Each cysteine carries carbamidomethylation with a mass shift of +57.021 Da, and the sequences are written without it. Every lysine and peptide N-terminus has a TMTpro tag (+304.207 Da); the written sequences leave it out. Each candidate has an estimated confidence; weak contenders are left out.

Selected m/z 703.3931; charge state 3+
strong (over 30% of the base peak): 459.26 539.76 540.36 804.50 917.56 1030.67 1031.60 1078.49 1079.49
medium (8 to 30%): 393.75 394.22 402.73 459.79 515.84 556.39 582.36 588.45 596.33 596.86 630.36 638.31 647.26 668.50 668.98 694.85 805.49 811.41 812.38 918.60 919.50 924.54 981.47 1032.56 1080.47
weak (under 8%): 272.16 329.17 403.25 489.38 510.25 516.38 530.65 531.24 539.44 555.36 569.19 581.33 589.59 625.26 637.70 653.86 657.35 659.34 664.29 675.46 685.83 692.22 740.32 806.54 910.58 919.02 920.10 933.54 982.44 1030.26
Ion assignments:
- 272.16: y2 +PR
- 510.25: y4 +TH
- 625.26: y5 +D
- 740.32: y6 +D
- 811.41: y7 +A
- 924.54: y8 +I
- 981.47: y9 +G
- 1078.49: y10 +P
- 539.76: y10++
- 596.33: y11++ +L
- 489.38: b2 +AL
- 588.45: b3 +V
- 675.46: b4 +S
- 804.50: b5 +E
- 402.73: b5++
- 917.56: b6 +L
- 459.26: b6++
- 1030.67: b7 +L
- 515.84: b7++
- 919.50: b15++
- 657.35: b4-H2O
- 555.36: b8-H2O++
- 589.59: b3 isotope
- 805.49: b5 isotope
- 812.38: y7 isotope
- 918.60: b6 isotope
- 1031.60: b7 isotope
Peptide matches:
1) ALVSELLPGIADDTHPR [secure]
Mods: only the fixed ones
Calculated mass: 2107.1598 Da
Mass error: -1.1 ppm
Precursor neutral mass: 2107.157 Da

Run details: Organism of origin: Streptomyces formicae. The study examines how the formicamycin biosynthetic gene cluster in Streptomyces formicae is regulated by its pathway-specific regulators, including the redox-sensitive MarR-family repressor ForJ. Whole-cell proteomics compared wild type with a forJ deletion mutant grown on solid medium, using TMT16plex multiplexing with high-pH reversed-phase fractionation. Sample details: material: whole-cell biomass; medium: SFM agar; time: 5 days growth. Proteins were cut into peptides with trypsin. Spectra were acquired by CID fragmentation; the instrument was Orbitrap Eclipse. MS2 resolution: low (0.5 m/z tolerance).